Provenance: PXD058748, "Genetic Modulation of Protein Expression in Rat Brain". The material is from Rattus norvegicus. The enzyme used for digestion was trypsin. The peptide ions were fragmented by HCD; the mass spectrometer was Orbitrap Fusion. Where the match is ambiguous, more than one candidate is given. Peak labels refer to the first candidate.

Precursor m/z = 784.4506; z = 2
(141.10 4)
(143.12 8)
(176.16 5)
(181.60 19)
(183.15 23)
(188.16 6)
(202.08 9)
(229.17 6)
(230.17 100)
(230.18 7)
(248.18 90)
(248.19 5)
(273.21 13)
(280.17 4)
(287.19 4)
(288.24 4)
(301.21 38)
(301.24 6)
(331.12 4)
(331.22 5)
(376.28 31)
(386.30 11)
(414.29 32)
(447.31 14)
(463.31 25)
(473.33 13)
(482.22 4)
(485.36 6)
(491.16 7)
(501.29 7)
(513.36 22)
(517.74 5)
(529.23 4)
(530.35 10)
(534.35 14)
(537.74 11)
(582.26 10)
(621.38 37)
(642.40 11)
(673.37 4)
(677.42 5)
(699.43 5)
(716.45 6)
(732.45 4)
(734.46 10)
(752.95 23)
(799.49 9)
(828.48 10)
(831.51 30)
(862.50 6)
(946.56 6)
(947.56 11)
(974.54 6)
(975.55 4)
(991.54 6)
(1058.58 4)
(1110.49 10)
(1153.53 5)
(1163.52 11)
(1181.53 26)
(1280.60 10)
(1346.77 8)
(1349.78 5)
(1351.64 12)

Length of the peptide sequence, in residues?
It contains 10 residues.

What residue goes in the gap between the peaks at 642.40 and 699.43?
Taking the difference yields 57.03, in agreement with glycine (G), residue mass 57.02.

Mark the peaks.
376.28 y1 +K(tmt), 447.31 y2 +A, 301.21 b1 +(tmt)-A, 414.29 b2 +L, 513.36 b3 +V, 642.40 b4 +E, 699.43 b5 +G, 530.35 y3-CH4SO, 677.42 y4-CH4SO, 862.50 y6-CH4SO, 991.54 y7-CH4SO, 273.21 a1, 386.30 a2, 485.36 a3, 230.17 intact tag

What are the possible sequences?
1) (tmt)-ALVEGQFM(ox)AK(tmt)	0.99

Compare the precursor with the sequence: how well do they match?
The theoretical value, m/z 784.4495, yields a relative error of +1.3 ppm.